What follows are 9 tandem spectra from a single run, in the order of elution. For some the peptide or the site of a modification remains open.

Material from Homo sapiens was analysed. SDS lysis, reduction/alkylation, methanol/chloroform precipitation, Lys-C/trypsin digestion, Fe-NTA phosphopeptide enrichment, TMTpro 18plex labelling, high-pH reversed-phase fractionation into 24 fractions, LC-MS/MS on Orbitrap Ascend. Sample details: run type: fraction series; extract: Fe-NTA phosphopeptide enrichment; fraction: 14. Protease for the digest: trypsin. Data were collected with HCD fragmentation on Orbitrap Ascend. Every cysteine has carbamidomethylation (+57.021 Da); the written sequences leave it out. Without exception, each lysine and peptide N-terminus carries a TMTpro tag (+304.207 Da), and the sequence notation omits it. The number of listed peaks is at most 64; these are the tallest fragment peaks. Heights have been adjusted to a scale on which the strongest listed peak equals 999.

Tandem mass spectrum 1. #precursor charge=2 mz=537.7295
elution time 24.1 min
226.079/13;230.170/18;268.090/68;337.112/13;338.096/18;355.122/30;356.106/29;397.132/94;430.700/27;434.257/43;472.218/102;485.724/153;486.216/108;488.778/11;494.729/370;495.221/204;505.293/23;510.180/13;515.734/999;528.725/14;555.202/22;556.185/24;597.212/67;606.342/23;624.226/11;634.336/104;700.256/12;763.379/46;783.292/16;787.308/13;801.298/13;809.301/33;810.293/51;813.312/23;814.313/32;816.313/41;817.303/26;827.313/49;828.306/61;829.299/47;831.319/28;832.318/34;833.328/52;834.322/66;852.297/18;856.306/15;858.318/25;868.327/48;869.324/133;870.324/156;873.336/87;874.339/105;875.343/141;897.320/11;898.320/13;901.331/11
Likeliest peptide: unidentified

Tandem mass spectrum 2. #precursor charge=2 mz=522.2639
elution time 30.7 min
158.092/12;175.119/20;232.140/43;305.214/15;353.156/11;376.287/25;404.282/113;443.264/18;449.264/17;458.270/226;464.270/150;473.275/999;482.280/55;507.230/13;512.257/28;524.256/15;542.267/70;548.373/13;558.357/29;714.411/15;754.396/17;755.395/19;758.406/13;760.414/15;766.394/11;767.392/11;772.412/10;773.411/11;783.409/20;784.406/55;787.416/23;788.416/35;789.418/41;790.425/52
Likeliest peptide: VPGSS(+79.97)GR - outside chance, 25%; alternatively VPGS(+79.97)SGR - outside chance, 15%
The fragments leave the site open.
Annotation (top candidate):
158.092: y1-NH3
175.119: y1
232.140: y2
305.214: tag ion
376.287: a1
404.282: b1
473.275: parent-H3PO4^2
542.267: y6-H3PO4
558.357: b3
714.411: b5-H3PO4

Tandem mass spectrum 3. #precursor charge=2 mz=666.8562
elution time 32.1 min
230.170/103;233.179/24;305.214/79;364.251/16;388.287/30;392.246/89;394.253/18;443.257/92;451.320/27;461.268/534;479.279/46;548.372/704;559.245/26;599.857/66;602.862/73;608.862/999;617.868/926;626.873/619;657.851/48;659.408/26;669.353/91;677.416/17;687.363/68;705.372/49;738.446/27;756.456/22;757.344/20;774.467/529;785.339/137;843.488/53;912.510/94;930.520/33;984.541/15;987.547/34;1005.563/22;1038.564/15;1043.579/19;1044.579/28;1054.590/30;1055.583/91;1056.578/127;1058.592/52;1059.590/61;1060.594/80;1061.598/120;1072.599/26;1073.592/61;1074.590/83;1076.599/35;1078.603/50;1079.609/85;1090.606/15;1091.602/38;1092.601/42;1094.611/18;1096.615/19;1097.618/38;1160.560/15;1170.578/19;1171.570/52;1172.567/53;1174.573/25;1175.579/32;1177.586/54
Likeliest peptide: not identified

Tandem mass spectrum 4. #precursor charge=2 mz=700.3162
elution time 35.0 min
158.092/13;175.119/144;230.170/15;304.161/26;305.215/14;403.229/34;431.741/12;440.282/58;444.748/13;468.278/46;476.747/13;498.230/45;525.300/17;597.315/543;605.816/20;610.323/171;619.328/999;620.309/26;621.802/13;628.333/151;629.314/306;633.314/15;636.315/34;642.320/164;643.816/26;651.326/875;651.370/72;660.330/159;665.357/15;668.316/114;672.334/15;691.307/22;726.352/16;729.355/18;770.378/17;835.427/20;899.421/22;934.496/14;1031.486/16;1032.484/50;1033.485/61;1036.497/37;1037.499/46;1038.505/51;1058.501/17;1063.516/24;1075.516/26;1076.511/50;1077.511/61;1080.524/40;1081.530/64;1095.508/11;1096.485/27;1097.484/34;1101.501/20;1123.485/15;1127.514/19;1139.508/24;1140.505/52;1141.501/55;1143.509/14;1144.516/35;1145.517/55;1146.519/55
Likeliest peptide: YGM(+15.99)GTS(+79.97)VER - favoured, 65%; alternatively YGM(+15.99)GT(+79.97)SVER - outside chance, 30%
The fragments leave the site open.
Annotation (top candidate):
158.092: y1-NH3
175.119: y1
304.161: y2
305.215: tag ion
403.229: y3
440.282: a1
468.278: b1
525.300: b2
651.326: parent-H3PO4^2
665.357: b4-CH4SO
668.316: parent-CH4SO^2
672.334: b3
691.307: parent-H2O^2
729.355: b4
899.421: b6-H3PO4

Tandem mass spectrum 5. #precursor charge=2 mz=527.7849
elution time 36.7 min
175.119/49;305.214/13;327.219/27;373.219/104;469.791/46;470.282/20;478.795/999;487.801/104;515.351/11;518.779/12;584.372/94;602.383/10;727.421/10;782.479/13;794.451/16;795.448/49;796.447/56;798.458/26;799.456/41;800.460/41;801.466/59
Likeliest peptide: no reliable match

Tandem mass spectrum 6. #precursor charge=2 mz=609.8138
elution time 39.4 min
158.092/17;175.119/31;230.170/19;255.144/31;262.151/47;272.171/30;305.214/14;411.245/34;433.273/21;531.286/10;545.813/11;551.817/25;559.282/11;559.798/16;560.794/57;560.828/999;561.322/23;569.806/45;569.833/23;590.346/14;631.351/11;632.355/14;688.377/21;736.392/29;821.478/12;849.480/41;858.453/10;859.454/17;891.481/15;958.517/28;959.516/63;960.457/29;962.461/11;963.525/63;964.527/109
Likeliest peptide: QYAS(+79.97)LPR - favoured, 70%
Annotation:
158.092: y1-NH3
175.119: y1
255.144: y2-NH3
272.171: y2
305.214: tag ion
433.273: b1
560.828: parent-H3PO4^2
688.377: y6-H3PO4
736.392: b4-H3PO4
849.480: b5-H3PO4

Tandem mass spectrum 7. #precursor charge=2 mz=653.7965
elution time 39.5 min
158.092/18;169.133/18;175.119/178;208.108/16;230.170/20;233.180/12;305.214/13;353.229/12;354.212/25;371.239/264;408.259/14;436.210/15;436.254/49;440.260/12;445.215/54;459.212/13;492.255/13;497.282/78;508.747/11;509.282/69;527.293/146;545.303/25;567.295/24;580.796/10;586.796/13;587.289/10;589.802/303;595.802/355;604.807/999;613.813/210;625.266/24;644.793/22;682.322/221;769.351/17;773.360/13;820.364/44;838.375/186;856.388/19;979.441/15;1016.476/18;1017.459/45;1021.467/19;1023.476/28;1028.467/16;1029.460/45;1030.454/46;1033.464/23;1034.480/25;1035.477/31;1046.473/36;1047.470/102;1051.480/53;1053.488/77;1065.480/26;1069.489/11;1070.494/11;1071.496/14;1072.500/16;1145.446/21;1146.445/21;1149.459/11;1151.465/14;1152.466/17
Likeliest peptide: MMDSS(+79.97)PVR - secure, 99%
Annotation:
158.092: y1-NH3
175.119: y1
305.214: tag ion
353.229: y3-H2O
354.212: y3-NH3
371.239: y3
408.259: a1
436.254: b1
440.260: y4-H3PO4
527.293: y5-H3PO4
567.295: b2
604.807: parent-H3PO4^2
625.266: y5
644.793: parent-H2O^2
682.322: b3
769.351: b4
773.360: y7-H3PO4
838.375: b5-H3PO4

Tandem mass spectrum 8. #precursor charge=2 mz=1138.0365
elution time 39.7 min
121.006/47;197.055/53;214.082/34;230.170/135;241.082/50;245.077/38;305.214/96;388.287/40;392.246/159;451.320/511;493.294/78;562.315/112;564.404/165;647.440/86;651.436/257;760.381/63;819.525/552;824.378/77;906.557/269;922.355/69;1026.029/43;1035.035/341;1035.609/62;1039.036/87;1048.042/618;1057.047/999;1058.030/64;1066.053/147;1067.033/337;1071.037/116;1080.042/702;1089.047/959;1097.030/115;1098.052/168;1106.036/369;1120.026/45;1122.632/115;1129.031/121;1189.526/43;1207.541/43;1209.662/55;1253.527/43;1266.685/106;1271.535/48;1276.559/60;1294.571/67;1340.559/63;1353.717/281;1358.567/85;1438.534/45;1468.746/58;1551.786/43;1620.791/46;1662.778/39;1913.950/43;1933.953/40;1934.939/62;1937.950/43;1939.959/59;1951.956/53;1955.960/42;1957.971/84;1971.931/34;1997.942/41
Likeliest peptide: STS(+79.97)M(+15.99)DSGSSESPASLK - secure, 98%
Annotation:
305.214: tag ion
392.246: b1
451.320: y1
493.294: b2
562.315: b3-H3PO4
564.404: y2
651.436: y3
819.525: y5
824.378: b5-H3PO4
906.557: y6
922.355: b5
1035.609: y7
1089.047: parent-H3PO4^2
1106.036: parent-CH4SO^2
1122.632: y8
1129.031: parent-H2O^2
1209.662: y9
1266.685: y10
1271.535: b10-H3PO4
1353.717: y11
1358.567: b11-H3PO4
1438.534: b11-H2O
1468.746: y12
1551.786: y13-CH4SO

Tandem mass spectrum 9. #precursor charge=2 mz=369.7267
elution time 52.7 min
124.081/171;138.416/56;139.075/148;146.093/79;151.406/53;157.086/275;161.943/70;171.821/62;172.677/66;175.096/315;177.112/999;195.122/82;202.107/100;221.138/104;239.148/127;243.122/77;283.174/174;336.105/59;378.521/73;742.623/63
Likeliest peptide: no confident match